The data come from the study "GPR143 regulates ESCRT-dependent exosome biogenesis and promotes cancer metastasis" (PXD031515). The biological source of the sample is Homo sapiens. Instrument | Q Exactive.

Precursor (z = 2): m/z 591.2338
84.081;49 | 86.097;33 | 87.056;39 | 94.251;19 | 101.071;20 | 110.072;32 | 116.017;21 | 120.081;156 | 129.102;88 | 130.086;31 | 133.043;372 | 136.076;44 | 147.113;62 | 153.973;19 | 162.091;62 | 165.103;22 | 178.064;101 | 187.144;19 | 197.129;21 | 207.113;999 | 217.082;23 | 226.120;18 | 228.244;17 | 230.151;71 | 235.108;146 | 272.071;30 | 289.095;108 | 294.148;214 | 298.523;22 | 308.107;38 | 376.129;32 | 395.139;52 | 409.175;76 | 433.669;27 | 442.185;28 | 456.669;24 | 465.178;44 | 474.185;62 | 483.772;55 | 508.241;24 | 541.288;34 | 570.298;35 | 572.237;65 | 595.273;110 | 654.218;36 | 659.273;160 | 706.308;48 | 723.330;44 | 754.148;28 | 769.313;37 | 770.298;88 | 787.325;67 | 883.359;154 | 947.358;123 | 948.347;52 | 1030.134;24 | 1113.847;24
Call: SFC(+57.02)QSYDM(+15.99)K
P(correct): 0.99
Elemental formula: C49H72N12O18S2; Calculated monoisotopic mass: 1180.4529 Da; Explained intensity: 81%; Bonds covered: 7 of 8; Protein: Protein MON2 homolog (MON2, Q7Z3U7); Protein's organism: Homo sapiens
Identified fragments:
84.081;49 "immonium K-NH3" | 86.097;33 "none" | 87.056;39 "none" | 94.251;19 "none" | 101.071;20 "immonium Q" | 110.072;32 "none" | 116.017;21 "none" | 120.081;156 "immonium F" | 129.102;88 "y1-H2O+" | 130.086;31 "y1-NH3+" | 133.043;372 "immonium C(cam)" | 136.076;44 "immonium Y" | 147.113;62 "y1+" | 153.973;19 "none" | 162.091;62 "none" | 165.103;22 "none" | 178.064;101 "none" | 187.144;19 "none" | 197.129;21 "none" | 207.113;999 "a2+" | 217.082;23 "none" | 226.120;18 "none" | 228.244;17 "none" | 230.151;71 "y2-CH4SO+" | 235.108;146 "b2+" | 272.071;30 "none" | 289.095;108 "internal C(+57.02)Q" | 294.148;214 "y2+" | 298.523;22 "none" | 308.107;38 "internal FC(+57.02)" | 376.129;32 "internal C(+57.02)QS" | 395.139;52 "b3+" | 409.175;76 "y3+" | 433.669;27 "none" | 442.185;28 "y7-CH4SO++" | 456.669;24 "none" | 465.178;44 "y7-H2O++" | 474.185;62 "y7++" | 483.772;55 "none" | 508.241;24 "y4-CH4SO+" | 541.288;34 "none" | 570.298;35 "none" | 572.237;65 "y4+" | 595.273;110 "y5-CH4SO+" | 654.218;36 "none" | 659.273;160 "y5+" | 706.308;48 "none" | 723.330;44 "y6-CH4SO+" | 754.148;28 "none" | 769.313;37 "y6-H2O+" | 770.298;88 "y6-NH3+" | 787.325;67 "y6+" | 883.359;154 "y7-CH4SO+" | 947.358;123 "y7+" | 948.347;52 "y7+ M+1" | 1030.134;24 "none" | 1113.847;24 "none"